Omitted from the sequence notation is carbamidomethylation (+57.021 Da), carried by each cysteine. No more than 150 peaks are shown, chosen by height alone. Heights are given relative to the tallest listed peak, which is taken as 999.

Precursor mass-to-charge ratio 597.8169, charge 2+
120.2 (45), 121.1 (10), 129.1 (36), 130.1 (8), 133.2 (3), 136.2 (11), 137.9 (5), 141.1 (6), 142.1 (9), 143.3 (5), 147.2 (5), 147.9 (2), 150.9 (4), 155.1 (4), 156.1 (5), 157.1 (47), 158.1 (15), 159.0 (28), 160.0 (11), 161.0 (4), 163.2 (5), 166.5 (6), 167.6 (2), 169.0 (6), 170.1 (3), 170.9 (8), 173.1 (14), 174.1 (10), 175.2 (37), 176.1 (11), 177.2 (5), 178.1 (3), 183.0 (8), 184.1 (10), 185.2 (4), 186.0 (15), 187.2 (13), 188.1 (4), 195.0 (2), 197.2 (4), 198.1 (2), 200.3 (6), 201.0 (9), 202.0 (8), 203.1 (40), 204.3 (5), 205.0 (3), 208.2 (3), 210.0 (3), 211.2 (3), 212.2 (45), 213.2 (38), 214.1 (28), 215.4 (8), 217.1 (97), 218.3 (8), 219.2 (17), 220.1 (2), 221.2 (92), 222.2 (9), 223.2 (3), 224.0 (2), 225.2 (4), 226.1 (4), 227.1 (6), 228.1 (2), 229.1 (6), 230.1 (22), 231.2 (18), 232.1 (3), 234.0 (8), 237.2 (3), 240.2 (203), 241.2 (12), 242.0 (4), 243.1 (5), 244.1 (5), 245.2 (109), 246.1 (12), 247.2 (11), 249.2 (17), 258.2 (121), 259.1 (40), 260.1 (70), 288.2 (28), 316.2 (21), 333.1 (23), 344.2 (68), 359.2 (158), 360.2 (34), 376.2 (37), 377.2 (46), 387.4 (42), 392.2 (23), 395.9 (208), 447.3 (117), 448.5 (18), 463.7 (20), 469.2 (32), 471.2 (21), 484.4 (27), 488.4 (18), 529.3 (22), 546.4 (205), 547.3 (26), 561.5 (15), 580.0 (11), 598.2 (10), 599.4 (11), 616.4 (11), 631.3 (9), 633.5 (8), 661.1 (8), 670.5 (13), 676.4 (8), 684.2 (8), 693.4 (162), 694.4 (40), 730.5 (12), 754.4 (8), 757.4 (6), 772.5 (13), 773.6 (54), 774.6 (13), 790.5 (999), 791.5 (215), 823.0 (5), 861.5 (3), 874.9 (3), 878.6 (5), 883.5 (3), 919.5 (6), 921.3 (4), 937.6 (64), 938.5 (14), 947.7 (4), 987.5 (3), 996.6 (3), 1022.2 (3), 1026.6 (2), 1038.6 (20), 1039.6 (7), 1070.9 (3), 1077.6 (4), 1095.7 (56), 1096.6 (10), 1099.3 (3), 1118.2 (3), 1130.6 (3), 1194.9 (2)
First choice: VGTFPFVANSR, secure, 99%
Modifications: none
Chemical formula: C55H83N15O15
Bonds covered: 8 of 10
Residues the ladder does not order: G2-T3, N9-S10
Labelled peaks:
175.2  y1
376.2  y3
447.3  y4
546.4  y5
693.4  y6
790.5  y7
395.9  y7^2
937.6  y8
469.2  y8^2
1095.7  y10
258.2  b3
245.2  y2-NH3
359.2  y3-NH3
529.3  y5-NH3
240.2  b3-H2O
484.4  b5-H2O
129.1  a2
230.1  a3
377.2  a4
120.2  imm(F)
360.2  y3-NH3+i
547.3  y5+i
694.4  y6+i
791.5  y7+i
938.5  y8+i
1096.6  y10+i

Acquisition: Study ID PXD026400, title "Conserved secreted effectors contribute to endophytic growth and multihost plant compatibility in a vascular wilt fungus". Derived from Fusarium oxysporum f. sp. lycopersici 4287. Sample details: strain: 4287; extract: secreted proteins, 3 kDa cutoff concentrate, in-gel trypsin digest. Cleaved with trypsin. Acquisition was done on LTQ Orbitrap Elite. Fragment masses are of low resolution, good to about 0.5 m/z.